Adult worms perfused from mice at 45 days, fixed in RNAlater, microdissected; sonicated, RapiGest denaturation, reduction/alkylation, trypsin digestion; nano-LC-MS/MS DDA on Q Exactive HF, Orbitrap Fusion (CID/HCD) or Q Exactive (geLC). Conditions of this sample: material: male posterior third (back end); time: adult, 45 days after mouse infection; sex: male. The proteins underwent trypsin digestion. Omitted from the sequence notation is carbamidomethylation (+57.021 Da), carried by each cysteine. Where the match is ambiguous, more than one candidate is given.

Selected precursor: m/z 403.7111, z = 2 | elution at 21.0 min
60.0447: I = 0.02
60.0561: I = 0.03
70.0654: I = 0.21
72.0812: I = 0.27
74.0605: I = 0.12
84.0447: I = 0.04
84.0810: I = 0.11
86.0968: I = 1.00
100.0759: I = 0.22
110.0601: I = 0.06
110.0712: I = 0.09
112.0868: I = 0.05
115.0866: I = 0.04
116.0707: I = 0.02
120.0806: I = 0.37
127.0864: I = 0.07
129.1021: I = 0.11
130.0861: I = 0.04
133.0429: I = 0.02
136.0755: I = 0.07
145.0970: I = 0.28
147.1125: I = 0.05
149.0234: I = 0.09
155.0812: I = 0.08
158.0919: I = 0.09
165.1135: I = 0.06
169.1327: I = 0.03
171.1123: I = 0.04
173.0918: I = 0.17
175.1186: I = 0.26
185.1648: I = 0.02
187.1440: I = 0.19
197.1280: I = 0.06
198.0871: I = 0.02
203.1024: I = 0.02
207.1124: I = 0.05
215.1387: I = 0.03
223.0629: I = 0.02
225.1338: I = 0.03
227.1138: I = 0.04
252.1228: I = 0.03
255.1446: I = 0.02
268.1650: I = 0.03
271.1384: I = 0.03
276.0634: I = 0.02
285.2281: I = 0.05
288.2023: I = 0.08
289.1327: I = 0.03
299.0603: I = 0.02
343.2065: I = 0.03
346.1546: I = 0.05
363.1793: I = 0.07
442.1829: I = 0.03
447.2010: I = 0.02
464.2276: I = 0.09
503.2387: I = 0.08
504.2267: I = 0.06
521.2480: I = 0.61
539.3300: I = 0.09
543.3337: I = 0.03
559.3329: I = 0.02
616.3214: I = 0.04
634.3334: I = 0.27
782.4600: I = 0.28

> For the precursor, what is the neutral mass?
With 1.00728 as the proton mass, (m/z − 1.00728) × 2 = 805.408 Da.

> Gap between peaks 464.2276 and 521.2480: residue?
The gap comes to 57.0204. The residue that fits is glycine (G), residue mass 57.0215.

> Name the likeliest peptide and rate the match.
ATLGTGMR (secure, 99%)

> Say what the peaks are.
86.10 = imm L/I, 521.25 = y5, 145.10 = a2, 634.33 = y6, 175.12 = y1, 187.14 = internal TL-CO, 173.09 = b2, 74.06 = imm T, 464.23 = y4, 158.09 = y1-NH3, 155.08 = b2-H2O, 503.24 = y5-H2O, 363.18 = y3, 504.23 = y5-NH3, 197.13 = internal TL-H2O, 346.15 = y3-NH3, 112.09 = imm R-NH3, 616.32 = y6-H2O, 171.11 = internal LG, 268.17 = b3-H2O, 289.13 = y2-NH3, 252.12 = y5-H2O^2+, 215.14 = internal TL, 447.20 = y4-NH3